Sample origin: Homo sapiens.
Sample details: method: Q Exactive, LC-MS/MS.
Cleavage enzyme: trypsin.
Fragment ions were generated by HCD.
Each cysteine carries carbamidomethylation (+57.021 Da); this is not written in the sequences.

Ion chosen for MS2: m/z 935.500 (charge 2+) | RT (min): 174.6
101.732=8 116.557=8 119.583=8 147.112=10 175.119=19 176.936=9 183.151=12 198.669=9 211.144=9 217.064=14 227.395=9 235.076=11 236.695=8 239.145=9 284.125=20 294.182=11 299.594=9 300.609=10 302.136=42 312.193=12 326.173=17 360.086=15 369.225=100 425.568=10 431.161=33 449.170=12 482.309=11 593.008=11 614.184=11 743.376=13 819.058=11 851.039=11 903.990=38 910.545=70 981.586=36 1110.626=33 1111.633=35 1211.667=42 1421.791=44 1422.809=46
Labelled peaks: 175.119 (y1 +R), 369.225 (y3 +PP), 482.309 (y4 +L), 910.545 (y8), 981.586 (y9 +A), 1110.626 (y10 +E), 1211.667 (y11 +T), 1421.791 (y13 +PL), 302.136 (b3 +VDS), 449.170 (b4 +M[+15.9949]), 284.125 (b3-H2O), 431.161 (b4-H2O), 183.151 (PL-CO internal), 211.144 (PL internal), 217.064 (SM[+15.9949]-H2O internal), 235.076 (SM[+15.9949] internal), 294.182 (PLT-H2O internal), 312.193 (PLT internal), 1111.633 (y10 iso1)
Sequence: VDSM[+15.9949]PLTEAPAFILPPR
Assignment confidence: 99%
Modifications: oxidation on M4 | Theoretical neutral mass: 1868.9706 Da | Explained intensity: 67% | Bonds covered: 9 of 16 | From protein: Myosin light chain kinase, smooth muscle (MYLK, Q15746) | Protein positions: 24-40 | Protein's organism: Homo sapiens